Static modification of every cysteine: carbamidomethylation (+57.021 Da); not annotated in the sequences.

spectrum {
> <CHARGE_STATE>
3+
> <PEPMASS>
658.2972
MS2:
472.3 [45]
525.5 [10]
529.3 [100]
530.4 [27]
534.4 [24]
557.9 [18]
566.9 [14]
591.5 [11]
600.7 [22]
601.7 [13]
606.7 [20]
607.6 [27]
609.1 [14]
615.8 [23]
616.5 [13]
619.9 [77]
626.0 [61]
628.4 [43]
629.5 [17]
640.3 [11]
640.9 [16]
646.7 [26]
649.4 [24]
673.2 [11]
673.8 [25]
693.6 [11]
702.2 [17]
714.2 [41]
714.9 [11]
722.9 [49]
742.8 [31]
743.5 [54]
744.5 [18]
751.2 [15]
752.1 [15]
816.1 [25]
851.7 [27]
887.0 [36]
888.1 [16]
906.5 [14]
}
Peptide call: AEAAGERS(+79.97)NTYDVGPVTR
Est. probability: 0.70
Next best: AEAAGERSNT(+79.97)YDVGPVTR, 0.25
Too few site-determining ions to place the modification firmly.
Neutral mass: 1971.870 Da
Peak labels (best match):
472.3	y4
529.3	y5
628.4	y6
743.5	y7
906.5	y8
816.1	y14++
851.7	y15++
887.0	y16++
534.4	b10++
615.8	b11++
566.9	b11-H3PO4++
722.9	b13++ or y12++
751.2	b14++ or b15-H3PO4++
626.0	precursor-H3PO4+++
530.4	y5 M+1
629.5	y6 M+1
744.5	y7 M+1

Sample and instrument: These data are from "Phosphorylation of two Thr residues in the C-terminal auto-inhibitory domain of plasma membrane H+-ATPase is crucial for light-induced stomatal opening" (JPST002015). Source species: Arabidopsis thaliana. Sample details: material: guard cell protoplasts; extract: phosphopeptides (HAMMOC enrichment). Peptides were produced with trypsin as the protease. MS instrument: LTQ Orbitrap. Fragments were measured at unit resolution, so match them within 0.5 m/z.